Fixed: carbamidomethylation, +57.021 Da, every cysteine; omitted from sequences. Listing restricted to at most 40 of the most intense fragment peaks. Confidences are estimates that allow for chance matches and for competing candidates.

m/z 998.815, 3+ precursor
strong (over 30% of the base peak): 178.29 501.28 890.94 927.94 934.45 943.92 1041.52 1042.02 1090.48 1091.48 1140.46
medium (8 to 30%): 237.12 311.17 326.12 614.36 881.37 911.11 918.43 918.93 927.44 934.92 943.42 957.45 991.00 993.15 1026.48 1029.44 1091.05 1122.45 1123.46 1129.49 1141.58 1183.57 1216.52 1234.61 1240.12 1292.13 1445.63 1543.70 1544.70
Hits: no peptide assigned
Neutral mass: 2993.423 Da

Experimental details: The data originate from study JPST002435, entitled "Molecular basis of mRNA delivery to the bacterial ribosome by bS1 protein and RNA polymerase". The sample is from Escherichia coli. The peptides come from proteins digested with trypsin. Measured on Orbitrap Fusion Lumos (HCD).